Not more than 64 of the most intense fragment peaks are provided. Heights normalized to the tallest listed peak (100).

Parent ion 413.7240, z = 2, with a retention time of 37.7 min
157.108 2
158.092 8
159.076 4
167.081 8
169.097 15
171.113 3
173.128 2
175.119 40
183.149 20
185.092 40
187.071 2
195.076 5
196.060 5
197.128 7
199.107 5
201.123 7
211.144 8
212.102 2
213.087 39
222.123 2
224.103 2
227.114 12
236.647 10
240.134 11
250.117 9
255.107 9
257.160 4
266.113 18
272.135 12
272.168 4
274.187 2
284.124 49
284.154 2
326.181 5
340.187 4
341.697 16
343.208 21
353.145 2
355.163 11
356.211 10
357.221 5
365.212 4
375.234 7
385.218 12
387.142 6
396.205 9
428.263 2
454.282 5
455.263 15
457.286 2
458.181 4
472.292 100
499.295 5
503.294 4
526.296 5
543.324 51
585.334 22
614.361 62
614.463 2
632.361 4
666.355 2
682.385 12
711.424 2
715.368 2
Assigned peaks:
- 175.119: y1
- 274.187: y2
- 375.234: y3
- 472.292: y4
- 236.647: y4++
- 543.324: y5
- 272.168: y5++
- 614.361: y6
- 356.211: y7++
- 213.087: b2
- 284.124: b3
- 355.163: b4
- 157.108: y1-H2O
- 158.092: y1-NH3
- 257.160: y2-NH3
- 357.221: y3-H2O
- 455.263: y4-NH3
- 526.296: y5-NH3
- 195.076: b2-H2O
- 266.113: b3-H2O
- 185.092: a2
- 169.097: int(PA)
- 171.113: int(PT-CO)
- 173.128: int(TV-CO)
- 199.107: int(PT)
- 201.123: int(TV)
- 240.134: int(PAA)
Putative IDs:
  DPAAPTVR, firm
Molecular formula: C35H59N11O12 | Monoisotopic mass: 825.4345 Da | Precursor error: -1.2 ppm | Share of listed intensity explained: 68% | Bonds covered: 7 of 7 | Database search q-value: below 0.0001 | Taxon: Ruegeria pomeroyi | Precursor neutral mass: 825.433 Da | Residues the ladder does not order: none

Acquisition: Species in the dataset: Alteromonas macleodii and Ruegeria pomeroyi DSS-3. Sample conditions: strain: DSS-3; material: cells; medium: acetate. Proteins were digested with trypsin. The measurements were made on Orbitrap Fusion.